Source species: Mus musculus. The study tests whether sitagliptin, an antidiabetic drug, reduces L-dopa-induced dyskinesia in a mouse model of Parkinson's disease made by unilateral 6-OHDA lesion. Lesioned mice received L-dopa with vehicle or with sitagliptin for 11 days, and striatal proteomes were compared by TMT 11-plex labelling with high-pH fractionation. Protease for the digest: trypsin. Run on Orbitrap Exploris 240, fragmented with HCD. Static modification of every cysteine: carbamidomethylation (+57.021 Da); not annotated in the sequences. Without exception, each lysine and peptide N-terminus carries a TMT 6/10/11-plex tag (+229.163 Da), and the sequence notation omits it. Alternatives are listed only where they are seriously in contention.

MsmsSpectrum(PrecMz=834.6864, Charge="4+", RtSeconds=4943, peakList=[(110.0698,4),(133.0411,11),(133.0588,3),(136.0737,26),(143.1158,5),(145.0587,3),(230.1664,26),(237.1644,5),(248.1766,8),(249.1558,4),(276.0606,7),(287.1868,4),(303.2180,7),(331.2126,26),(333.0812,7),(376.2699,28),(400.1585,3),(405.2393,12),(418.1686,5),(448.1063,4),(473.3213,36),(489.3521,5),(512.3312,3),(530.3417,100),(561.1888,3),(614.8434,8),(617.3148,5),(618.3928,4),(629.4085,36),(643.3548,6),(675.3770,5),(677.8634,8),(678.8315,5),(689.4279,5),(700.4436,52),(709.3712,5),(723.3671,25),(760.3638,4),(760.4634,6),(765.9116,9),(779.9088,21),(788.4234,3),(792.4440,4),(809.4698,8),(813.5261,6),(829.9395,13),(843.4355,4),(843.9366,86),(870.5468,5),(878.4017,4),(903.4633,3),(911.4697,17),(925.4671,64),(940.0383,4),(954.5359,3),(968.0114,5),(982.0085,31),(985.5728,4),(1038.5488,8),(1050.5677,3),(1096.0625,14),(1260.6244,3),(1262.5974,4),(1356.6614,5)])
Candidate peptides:
#1 TPPQRPPPQGCLQYILDCN(deam)GIAVGPK (near certain)
Modified residues: deamidation on N19
Chemical formula: C142[13C]8H241N37[15N]2O42S2
Theoretical neutral mass: 3334.7572 Da
Mass error: -12.2 ppm
Bonds covered: 19 of 25
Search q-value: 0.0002
Taxon: Mus musculus
Measured neutral mass: 3334.716 Da
Ion assignments: 133.04 is imm C(cam); 136.07 is imm Y; 230.17 is tag ion; 237.16 is y2^2+; 276.06 is int(DC); 303.22 is a1; 331.21 is b1; 333.08 is int(CN(deam)G); 376.27 is y1; 405.24 is b5^2+; 448.11 is int(DCN(deam)G); 473.32 is y2; 512.33 is y3-18; 530.34 is y3; 614.84 is b9^2+; 629.41 is y4; 643.35 is b10^2+; 700.44 is y5; 723.37 is b11^2+; 779.91 is b12^2+; 792.44 is b5-17; 809.47 is b5; 813.53 is y6; 843.94 is b13^2+; 870.55 is y7; 925.47 is b14^2+; 982.01 is b15^2+; 985.57 is y8; 1038.55 is b16^2+; 1096.06 is b17^2+; 1260.62 is y10